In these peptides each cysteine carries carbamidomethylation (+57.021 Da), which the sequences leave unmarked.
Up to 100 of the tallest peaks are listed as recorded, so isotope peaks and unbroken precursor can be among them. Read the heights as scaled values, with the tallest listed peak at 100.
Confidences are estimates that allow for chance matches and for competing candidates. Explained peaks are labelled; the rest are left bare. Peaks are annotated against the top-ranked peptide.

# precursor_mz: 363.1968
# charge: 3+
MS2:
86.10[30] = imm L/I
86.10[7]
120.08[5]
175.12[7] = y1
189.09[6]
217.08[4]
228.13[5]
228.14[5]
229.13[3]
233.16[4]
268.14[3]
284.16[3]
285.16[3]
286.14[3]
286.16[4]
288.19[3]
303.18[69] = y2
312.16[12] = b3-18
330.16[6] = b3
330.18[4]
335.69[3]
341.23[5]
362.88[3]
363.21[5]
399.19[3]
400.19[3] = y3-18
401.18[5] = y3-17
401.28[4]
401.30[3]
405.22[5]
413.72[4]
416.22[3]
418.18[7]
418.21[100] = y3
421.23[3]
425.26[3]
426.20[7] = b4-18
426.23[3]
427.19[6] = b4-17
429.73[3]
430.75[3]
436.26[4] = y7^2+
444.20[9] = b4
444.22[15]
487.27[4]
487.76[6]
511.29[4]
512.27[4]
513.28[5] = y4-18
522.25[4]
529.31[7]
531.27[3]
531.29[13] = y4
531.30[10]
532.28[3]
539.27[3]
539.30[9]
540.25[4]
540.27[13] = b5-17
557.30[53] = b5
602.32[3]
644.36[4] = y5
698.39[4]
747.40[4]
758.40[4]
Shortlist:
#1 DTINLLDQR, very high
Molecular formula: C45H78N14O17 | Theoretical neutral mass: 1086.5669 Da | Precursor error: +1.5 ppm | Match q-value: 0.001 | From protein: Golgi membrane protein 1 (GOLM1, Q8NBJ4) | Location: 386-394 | Species: Homo sapiens | Order taken from the database: D1-T2

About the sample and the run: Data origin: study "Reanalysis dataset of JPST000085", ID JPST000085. Sample from Homo sapiens. The sample: strain: 585A1 induced pluripotent stem cell line; material: cells. Enzyme: trypsin. Measurements were performed with TripleTOF 5600 as the instrument.